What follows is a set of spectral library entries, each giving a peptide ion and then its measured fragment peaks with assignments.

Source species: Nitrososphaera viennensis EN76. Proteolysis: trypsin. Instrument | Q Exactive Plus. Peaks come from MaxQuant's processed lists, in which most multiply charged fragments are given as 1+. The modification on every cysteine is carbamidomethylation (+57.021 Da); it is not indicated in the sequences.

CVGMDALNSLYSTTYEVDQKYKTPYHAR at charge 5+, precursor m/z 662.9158
228.135   7.2 (int. LN)
232.111   69.2 (a2)
233.092   5.6 (int. YS-H2O)
235.151   3.0
237.123   23.8
240.134   4.5
243.132   7.3
244.094   2.5 (int. DQ)
246.155   3.4 (y2)
249.160   17.4
251.103   21.1 (int. YS)
260.107   26.8 (b2)
272.125   8.2
293.113   9.7 (int. YE)
297.155   12.8 (int. LNS-H2O)
304.096   5.3 (int. GMD)
315.168   10.6 (int. LNS)
317.127   20.1 (b3)
334.140   7.4
364.189   5.2 (int. SLY)
372.693   3.1 (y6++)
374.158   3.0
375.135   3.0 (int. GMDA)
383.217   3.6 (y3)
394.162   4.3 (int. TYE)
435.185   6.5
448.169   2.9 (b4)
455.158   3.5
495.264   5.0
503.190   2.7
517.188   4.8
543.225   6.0
545.177   5.0 (b5-H2O)
551.327   24.4
558.232   3.5
563.196   14.9 (b5)
573.569   2.8
607.390   25.0
616.217   10.5 (b6-H2O)
632.265   5.6
634.233   63.8 (b6)
637.838   14.8 (y10-NH3++)
640.785   3.4
641.275   3.6
643.331   92.2 (y5)
696.338   3.7 (y17+++)
702.295   3.8
719.326   5.1 (a7)
728.374   3.3
744.377   56.0 (y6)
747.321   30.7 (b7)
750.703   5.1 (y18+++)
751.347   5.3
754.391   5.5
759.944   6.8
760.438   9.5
861.359   4.6 (b8)
908.544   3.6
930.378   20.0 (b9-H2O)
930.386   11.8
937.535   4.4
948.392   4.0 (b9)
950.987   8.4
951.474   9.0
1035.531   29.9 (y8)
1125.550   9.7 (y18++)
1125.813   3.6
1291.690   19.6 (y10)
1406.714   18.6 (y11)
1505.781   24.8 (y12)
1634.828   81.2 (y13)
1743.972   63.0
1797.891   85.6 (y14)
1898.939   72.7 (y15)
1899.201   5.2
1987.142   10.6
1999.990   62.2 (y16)
2006.866   3.6
2087.016   100.0 (y17)
3088.035   3.6
3142.755   4.0
Confidence: 0.99

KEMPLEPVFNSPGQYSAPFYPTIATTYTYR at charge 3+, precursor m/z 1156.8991
245.128   15.1 (int. PF)
283.141   7.3 (int. PGQ)
340.186   6.7 (int. PLE)
371.174   1.4 (b3-H2O)
389.185   5.6 (b3)
408.192   8.7 (int. PFY)
446.204   1.7 (int. FNSP)
458.238   1.6 (int. PVFN)
545.271   3.7 (int. PVFNS)
586.255   1.2
593.809   1.1 (y10++)
599.321   2.2 (b5)
602.289   2.3 (y4)
703.342   3.7 (y5)
710.353   1.1 (b6-H2O)
728.364   22.8 (b6)
804.385   7.3 (y6)
827.408   1.4
875.425   17.7 (y7)
924.484   8.2 (b8)
988.508   3.7 (y8)
990.470   1.5
1071.561   4.0 (b9)
1089.556   4.4 (y9)
1186.610   91.8 (y10)
1255.614   2.2
1272.633   11.6 (b11)
1274.618   1.1
1349.674   17.6 (y11)
1496.735   3.4 (y12)
1555.769   1.5
1593.796   100.0 (y13)
1596.781   2.2
1664.823   5.5 (y14)
1751.870   5.7 (y15)
1857.888   3.1 (b17-H2O)
1859.870   1.5
1875.893   14.0 (b17)
1877.876   4.8
1914.915   5.7 (y16)
Confidence: 0.99